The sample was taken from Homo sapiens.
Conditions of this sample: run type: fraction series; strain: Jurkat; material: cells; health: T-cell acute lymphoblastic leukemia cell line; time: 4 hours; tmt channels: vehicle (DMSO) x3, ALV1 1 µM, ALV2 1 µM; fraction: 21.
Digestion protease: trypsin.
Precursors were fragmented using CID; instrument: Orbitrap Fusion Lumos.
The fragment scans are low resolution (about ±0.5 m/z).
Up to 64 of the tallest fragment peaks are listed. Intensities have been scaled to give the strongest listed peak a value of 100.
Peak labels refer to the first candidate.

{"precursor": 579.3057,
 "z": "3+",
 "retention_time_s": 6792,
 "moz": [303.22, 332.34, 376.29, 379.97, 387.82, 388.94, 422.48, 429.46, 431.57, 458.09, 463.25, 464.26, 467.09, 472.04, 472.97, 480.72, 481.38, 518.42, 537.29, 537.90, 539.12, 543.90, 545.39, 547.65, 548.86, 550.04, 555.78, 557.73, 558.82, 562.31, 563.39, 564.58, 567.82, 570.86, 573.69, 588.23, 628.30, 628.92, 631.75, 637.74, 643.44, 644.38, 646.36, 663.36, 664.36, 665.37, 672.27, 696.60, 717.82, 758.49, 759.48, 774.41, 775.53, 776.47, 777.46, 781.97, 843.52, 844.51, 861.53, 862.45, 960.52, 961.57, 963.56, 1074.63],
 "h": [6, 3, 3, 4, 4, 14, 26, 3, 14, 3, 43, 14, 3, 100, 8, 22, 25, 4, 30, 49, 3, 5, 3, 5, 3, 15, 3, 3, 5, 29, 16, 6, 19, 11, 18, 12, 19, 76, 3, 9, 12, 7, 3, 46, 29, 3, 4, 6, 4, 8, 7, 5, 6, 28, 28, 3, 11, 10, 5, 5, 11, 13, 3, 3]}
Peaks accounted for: 303.22: y2+; 332.34: y5++; 388.94: y6++; 422.48: b6-H2O++; 431.57: b6++; 463.25: y3+; 464.26: y3+ M+1; 472.04: b7-H2O++; 480.72: b7++; 537.29: b8++; 562.31: y4+; 573.69: precursor-H2O+++; 628.30: b10-H2O++; 637.74: b10++; 643.44: b4+; 646.36: y5-NH3+; 663.36: y5+; 774.41: b5+; 776.47: y6+; 861.53: b6+; 960.52: b7+
Sequence: (+229.16)-QEGVMSVLTVC(+57.02)QR (99%)
Modifications: a TMT 6/10/11-plex tag on the N-terminus and carbamidomethylation on C11; Monoisotopic mass: 1734.8960 Da; Precursor error: -0.4 ppm; Cleavages seen: 8 of 12; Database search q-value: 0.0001; Taxon: Homo sapiens; Residues the ladder does not order: Q1-V4, Q12-R13